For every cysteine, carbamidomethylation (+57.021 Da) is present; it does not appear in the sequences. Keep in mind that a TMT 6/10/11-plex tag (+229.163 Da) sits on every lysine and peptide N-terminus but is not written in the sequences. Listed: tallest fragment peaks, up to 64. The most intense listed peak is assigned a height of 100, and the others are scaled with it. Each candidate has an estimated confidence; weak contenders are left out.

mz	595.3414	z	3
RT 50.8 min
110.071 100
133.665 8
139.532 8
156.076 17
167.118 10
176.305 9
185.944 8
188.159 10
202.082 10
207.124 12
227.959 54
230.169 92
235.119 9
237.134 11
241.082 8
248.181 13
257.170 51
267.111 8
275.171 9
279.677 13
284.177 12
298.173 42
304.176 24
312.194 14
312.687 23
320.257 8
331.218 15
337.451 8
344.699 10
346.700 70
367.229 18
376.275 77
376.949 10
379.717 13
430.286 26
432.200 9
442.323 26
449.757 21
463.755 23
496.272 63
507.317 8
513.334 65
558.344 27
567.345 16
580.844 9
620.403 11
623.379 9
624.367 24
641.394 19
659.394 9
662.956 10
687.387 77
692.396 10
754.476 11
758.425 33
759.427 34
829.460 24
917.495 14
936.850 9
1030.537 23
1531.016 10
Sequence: TVQEAASNLQHK (confidence 99%)
Elemental formula: C71[13C]8H132N20[15N]2O24
Matched intensity: 50%
Marked peaks:
376.275  y(1)
513.334  y(2)
257.170  y(2)^2
641.394  y(3)
754.476  y(4)
331.218  b(1)
430.286  b(2)
558.344  b(3)
687.387  b(4)
758.425  b(5)
829.460  b(6)
1030.537  b(8)
623.379  y(3)-H2O
624.367  y(3)-NH3
312.687  y(3)-NH3^2
659.394  a(4)
202.082  int(SN)
110.071  immonium H
230.169  cleaved tag

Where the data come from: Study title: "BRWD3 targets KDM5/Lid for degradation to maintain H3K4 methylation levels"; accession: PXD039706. organism=Drosophila melanogaster. Sample conditions: material: embryos; time: 18-24 h after egg laying; extract: anti-HA immunoprecipitation; mixed conditions: BRWD3-HA IP and Oregon-R control IP, 3 replicates each. Proteins were digested with trypsin. Precursors were fragmented using HCD; instrument: Orbitrap Fusion.